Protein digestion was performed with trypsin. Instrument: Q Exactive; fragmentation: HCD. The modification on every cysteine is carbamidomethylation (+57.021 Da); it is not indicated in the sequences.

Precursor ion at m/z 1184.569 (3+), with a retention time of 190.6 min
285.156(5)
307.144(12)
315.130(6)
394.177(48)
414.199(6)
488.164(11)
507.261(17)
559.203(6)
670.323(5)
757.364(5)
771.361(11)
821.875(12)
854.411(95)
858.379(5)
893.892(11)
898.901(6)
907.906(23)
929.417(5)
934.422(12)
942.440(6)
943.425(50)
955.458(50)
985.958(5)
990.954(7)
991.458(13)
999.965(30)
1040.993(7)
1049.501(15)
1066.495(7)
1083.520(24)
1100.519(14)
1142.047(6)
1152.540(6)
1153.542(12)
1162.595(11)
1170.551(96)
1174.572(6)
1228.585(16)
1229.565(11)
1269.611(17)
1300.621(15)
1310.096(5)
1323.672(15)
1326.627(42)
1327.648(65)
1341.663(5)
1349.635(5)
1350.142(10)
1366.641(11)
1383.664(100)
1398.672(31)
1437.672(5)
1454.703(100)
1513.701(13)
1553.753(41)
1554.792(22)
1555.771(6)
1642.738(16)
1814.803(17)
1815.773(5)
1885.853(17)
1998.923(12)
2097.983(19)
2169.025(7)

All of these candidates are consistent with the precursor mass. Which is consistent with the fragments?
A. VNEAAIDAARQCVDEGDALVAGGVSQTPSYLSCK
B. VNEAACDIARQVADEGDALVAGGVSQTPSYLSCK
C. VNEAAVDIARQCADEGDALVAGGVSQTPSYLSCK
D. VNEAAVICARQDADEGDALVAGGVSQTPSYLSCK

Candidate B, VNEAACDIARQVADEGDALVAGGVSQTPSYLSCK.

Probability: 99%
Explained peaks: int. VAGG = 285.156, y2 = 307.144, int. NEA = 315.130, y3 = 394.177, b4 = 414.199, y4 = 507.261, y5 = 670.323, y6 = 757.364, b15^2+ = 821.875, y7 = 854.411, b17-H2O^2+ = 898.901, b17^2+ = 907.906, b18-H2O^2+ = 934.422, b18^2+ = 943.425, y8 = 955.458, b19-H2O^2+ = 990.954, b19-NH3^2+ = 991.458, b19^2+ = 999.965, b20-NH3^2+ = 1040.993, b20^2+ = 1049.501, y9-NH3 = 1066.495, y9 = 1083.520, b10 = 1100.519, b23^2+ = 1142.047, y10-H2O = 1152.540, y10 = 1170.551, b11 = 1228.585, y11 = 1269.611, y12 = 1326.627, b12 = 1327.648, b27^2+ = 1349.635, b27^2+ M+1 = 1350.142, y13-NH3 = 1366.641, y13 = 1383.664, b13 = 1398.672, y14-NH3 = 1437.672, y14 = 1454.703, b14 = 1513.701, y15 = 1553.753, b15 = 1642.738, b17 = 1814.803, b18 = 1885.853, b19 = 1998.923, b20 = 2097.983, b21 = 2169.025